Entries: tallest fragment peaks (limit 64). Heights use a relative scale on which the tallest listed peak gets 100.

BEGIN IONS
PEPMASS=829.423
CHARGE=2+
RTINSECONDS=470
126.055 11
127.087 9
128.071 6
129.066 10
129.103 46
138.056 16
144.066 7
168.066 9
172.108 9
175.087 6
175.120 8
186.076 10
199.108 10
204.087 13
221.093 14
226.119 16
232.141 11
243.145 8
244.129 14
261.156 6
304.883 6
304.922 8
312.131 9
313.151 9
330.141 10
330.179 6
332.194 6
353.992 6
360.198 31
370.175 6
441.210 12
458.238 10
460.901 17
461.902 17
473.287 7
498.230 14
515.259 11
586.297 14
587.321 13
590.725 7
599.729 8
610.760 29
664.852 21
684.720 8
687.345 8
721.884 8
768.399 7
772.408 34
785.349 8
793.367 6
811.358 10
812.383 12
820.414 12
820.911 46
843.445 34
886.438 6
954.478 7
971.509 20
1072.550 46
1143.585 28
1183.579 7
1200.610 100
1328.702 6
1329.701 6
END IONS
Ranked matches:
1. AGSNKGATQAGQNIGAGR - 99%
Modified residues: none | Order taken from the database: A1-G2, G11-Q12, G15-A16
Peaks accounted for:
| m/z | ion |
|---|---|
| 175.12 | y1 |
| 232.14 | y2 |
| 360.20 | y4 |
| 473.29 | y5 |
| 587.32 | y6 |
| 772.41 | y8 |
| 843.45 | y9 |
| 971.51 | y10 |
| 1072.55 | y11 |
| 1143.59 | y12 |
| 1200.61 | y13 |
| 1328.70 | y14 |
| 664.85 | y14^2 |
| 721.88 | y15^2 |
| 129.07 | b2 |
| 330.14 | b4 |
| 458.24 | b5 |
| 515.26 | b6 |
| 586.30 | b7 |
| 687.35 | b8 |
| 886.44 | b10 |
| 954.48 | y10-17 |
| 1183.58 | y13-17 |
| 312.13 | b4-18 |
| 441.21 | b5-17 |
| 498.23 | b6-17 |
| 820.41 | p-18^2 |
| 820.91 | p-17^2 |
| 243.15 | internal-NK |
| 330.18 | internal-SNK |
| 1329.70 | y14+i |

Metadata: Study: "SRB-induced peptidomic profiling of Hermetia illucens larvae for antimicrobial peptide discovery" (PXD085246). The sample is from Hermetia illucens. The peptides were analyzed without enzymatic digestion. Instrument: Q Exactive HF-X; fragmentation: HCD.